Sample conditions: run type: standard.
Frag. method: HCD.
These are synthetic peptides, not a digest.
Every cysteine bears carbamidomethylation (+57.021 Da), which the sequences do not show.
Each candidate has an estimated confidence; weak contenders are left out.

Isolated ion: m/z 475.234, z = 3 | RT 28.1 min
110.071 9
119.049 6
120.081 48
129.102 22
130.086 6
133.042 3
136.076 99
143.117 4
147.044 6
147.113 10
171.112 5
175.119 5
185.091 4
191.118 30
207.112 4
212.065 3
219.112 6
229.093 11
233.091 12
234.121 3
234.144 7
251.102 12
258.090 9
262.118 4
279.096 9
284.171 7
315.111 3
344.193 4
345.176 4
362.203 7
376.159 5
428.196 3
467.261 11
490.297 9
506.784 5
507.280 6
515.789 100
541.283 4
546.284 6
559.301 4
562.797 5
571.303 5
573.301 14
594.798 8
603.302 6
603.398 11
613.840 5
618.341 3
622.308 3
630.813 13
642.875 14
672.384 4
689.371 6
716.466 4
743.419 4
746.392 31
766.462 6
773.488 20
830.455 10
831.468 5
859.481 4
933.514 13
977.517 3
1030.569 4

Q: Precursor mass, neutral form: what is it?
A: Neutral mass = 3 × (m/z − 1.00728) = 1422.680 Da.

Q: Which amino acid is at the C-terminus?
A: Lysine (K).

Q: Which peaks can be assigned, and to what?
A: y9++ 515.789 | immonium Y 136.076 | y1-H2O+ 129.102 | y7+ 773.488 | y10++ 573.301 | y8+ 933.514 | y11++ 630.813 | a2+ 251.102 | y8++ 467.261 | y1+ 147.113 | y4+ 490.297 | b2+ 279.096 | int(PC) 258.090 | y3+ 362.203 | y2+ 234.144 | y9-NH3++ 507.280 | y1-NH3+ 130.086 | int(GL) 171.112 | y9-H2O++ 506.784 | y3-H2O+ 344.193 | int(GL-CO) 143.117 | y6+ 716.466 | y9+ 1030.569 | y3-NH3+ 345.176 | int(PCGLL) 541.283 | int(PCG) 315.111 | y11-NH3++ 622.308 | int(PCGL) 428.196 | immonium C(cam) 133.042

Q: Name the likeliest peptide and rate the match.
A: YDDPCGLLKQSK (99%)

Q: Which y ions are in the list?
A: y1, y2, y3, y4, y6, y7, y8, y9, y10 and y11.

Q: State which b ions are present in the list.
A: b2.

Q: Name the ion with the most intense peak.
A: At m/z 515.789 the ion is y9++, which denotes the last 9 residues (PCGLLKQSK), charge 2+.

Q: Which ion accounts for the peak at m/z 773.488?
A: The peak at m/z 773.488 is the ion y7+, which here means the last 7 residues (GLLKQSK), charge 1+.